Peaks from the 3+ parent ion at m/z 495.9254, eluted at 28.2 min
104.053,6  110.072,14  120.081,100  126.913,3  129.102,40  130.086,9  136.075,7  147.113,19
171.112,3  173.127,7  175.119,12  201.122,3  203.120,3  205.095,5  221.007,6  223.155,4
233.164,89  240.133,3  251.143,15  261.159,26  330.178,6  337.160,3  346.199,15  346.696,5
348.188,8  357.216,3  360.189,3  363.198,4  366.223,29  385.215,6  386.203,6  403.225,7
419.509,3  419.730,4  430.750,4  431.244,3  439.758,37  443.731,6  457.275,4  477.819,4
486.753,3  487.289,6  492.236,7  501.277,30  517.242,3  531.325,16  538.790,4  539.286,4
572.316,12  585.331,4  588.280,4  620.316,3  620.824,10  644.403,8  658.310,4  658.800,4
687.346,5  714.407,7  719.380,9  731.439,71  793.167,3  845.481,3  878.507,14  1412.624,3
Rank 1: HIKEAGMFAPTQR, 0.90
Calculated mass: 1484.7558 Da
Mass error: -1.0 ppm
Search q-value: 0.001
From protein: Choline-phosphate cytidylyltransferase A (PCYT1A, P49585)
Residues: 184-196
Measured neutral mass: 1484.754 Da
Order not fixed by the main ion series: H1-M7, P10-Q12
Fragment annotation:
- immonium M, 104.053
- immonium H, 110.072
- immonium F, 120.081
- y1, 175.119
- a2, 223.155
- y4++, 251.143
- int. KEAG, 386.203
- y4, 501.277
- y5, 572.316
- y6, 719.380

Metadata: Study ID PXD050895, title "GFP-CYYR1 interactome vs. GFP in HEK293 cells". Origin (species): Homo sapiens. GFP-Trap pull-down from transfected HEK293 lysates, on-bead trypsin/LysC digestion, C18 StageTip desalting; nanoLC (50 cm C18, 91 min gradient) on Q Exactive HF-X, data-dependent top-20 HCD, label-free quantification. Experimental condition: strain: HEK293; material: cell lysate; extract: GFP-Trap affinity pull-down. Protease: trypsin. Instrument: Q Exactive HF-X; fragmentation: HCD.